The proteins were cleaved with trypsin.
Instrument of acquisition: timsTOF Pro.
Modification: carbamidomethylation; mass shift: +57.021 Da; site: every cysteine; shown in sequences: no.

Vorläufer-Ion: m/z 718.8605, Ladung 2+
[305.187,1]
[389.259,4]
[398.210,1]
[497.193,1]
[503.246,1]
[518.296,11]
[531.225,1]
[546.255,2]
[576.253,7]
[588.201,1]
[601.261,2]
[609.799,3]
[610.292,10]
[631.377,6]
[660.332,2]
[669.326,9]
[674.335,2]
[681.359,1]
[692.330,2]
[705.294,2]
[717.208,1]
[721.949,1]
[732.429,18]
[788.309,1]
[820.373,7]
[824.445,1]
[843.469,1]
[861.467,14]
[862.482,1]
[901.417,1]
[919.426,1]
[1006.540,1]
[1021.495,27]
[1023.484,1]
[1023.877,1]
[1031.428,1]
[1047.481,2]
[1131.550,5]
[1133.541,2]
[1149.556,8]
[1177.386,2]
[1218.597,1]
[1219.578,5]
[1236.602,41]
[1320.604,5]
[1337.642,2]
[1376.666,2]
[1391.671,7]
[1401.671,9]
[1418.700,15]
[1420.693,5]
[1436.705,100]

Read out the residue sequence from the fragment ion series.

Taking the precursor at m/z 718.8605 with its charge of 2+, we get a neutral mass of 1435.706 Da.

y ions read from the C-terminal end; the starting point is water plus a proton (19.018):
y? 389.259: +370.241 = a stretch of undetermined residues
y? 518.296: +129.037 = E
y? 631.377: +113.081 = L/I
y? 732.429: +101.052 = T
y? 861.467: +129.038 = E
y? 1021.495: +160.028 = C(+57.02)
y? 1149.556: +128.061 = Q
y? 1236.602: +87.046 = S
y? 1337.642: +101.040 = T
Last y ion to MH+: 99.07 = V

b ladder from the N-terminus, baseline proton = 1.007:
b? 576.253: +575.246 = a stretch of undetermined residues
b? 705.294: +129.041 = E
b? 919.426: +214.132 = maybe L/I + T; order not shown

So far the sequence reads VTSQCETLE{370.241}, with masses in place of the unread parts. Mass does not tell L from I, so L stands for either.

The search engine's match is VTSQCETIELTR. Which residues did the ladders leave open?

Gap 370.241 -> LTR (370.233)
Its calculated mass is 1435.698 Da, and the precursor gives 1435.706.

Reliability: firm
Matched peaks:
y(3) 389.259
b(4)-H2O 398.210
y(4) 518.296
b(5) 576.253
y(10)-H2O++ 609.799
y(10)-NH3++ 610.292
y(5) 631.377
y(11)-H2O++ 660.332
y(11)++ 669.326
b(6) 705.294
y(6) 732.429
b(7)-H2O 788.309
y(7)-H2O 843.469
y(7) 861.467
b(8)-H2O 901.417
b(8) 919.426
y(8) 1021.495
b(9)-NH3 1031.428
y(9)-H2O 1131.550
y(9) 1149.556
y(10)-H2O 1218.597
y(10)-NH3 1219.578
y(10) 1236.602
y(11)-NH3 1320.604
y(11) 1337.642
prec 1436.705